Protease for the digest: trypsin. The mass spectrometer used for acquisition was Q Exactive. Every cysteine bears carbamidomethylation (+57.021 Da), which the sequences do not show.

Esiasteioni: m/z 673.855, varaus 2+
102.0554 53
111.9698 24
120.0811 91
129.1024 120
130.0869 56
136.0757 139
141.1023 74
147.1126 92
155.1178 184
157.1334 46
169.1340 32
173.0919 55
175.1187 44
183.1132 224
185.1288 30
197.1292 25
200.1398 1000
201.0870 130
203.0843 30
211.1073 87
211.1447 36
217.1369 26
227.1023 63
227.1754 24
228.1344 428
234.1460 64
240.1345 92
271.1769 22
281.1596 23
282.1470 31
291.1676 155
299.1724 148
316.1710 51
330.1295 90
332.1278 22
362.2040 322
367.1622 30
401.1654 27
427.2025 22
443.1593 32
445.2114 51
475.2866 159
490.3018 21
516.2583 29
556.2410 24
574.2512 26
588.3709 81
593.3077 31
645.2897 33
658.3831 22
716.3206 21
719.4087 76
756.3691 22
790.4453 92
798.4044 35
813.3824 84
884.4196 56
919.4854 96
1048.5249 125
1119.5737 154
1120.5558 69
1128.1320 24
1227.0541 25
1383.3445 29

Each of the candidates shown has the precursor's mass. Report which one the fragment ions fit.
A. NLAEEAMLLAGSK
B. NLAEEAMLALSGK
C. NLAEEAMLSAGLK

(A)

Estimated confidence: 99%
Fragment matches: a2+ 200.14, b2+ 228.13, y4+ 362.20, y5+ 475.29, y3+ 291.17, y11+ 1119.57, b3+ 299.17, internal AE 201.09, y10+ 1048.52, y1-H2O+ 129.10, y9+ 919.49, y1+ 147.11, y8+ 790.45, internal AEE 330.13, b2-NH3+ 211.11, y6+ 588.37, y7+ 719.41, y2+ 234.15, y1-NH3+ 130.09, internal AE-CO 173.09, imm(E) 102.06, internal AML 316.17, internal EAML 445.21, internal LA-CO 157.13, b3-NH3+ 282.15, internal AM 203.08, internal LA 185.13, y10-NH3++ 516.26, internal AEEA 401.17, internal LL 227.18, b3-H2O+ 281.16, internal EAM 332.13, a3+ 271.18